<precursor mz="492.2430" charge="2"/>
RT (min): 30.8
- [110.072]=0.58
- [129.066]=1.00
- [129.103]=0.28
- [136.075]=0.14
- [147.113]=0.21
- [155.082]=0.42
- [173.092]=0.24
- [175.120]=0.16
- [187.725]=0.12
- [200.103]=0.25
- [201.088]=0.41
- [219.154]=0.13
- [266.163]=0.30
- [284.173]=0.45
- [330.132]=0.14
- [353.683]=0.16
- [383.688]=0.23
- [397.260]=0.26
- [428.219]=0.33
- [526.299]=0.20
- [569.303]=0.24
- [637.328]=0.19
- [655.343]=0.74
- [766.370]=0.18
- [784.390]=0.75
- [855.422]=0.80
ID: GAAEEELHK
Confidence: 99%
Also possible: none
Monoisotopic mass: 982.4720 Da
Backbone bonds with an ion: 7 of 8
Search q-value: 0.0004
Source protein: Ribosome-binding protein 1 (Rrbp1, Q99PL5)
Protein positions: 1360-1368
Measured neutral mass: 982.471 Da
Cleavage: one end was not made by the enzyme
Order not shown by the fragments: G1-A2
Assigned peaks:
ion	m/z
y1 +K	147.113
y2 +H	284.173
y3 +L	397.260
y4 +E	526.299
y5 +E	655.343
y6 +E	784.390
y7 +A	855.422
y7++	428.219
b2 +GA	129.066
b3 +A	200.103
y1-H2O	129.103
y2-H2O	266.163
y5-H2O	637.328
y6-H2O	766.370
y6-H2O++	383.688
internal-AE-CO	173.092
internal-AE	201.088
internal-AEE	330.132
immonium H	110.072

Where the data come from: The sample originates from Mus musculus. Digestion enzyme: trypsin. The mass spectrometer used was Orbitrap Exploris 480, with HCD as the fragmentation method.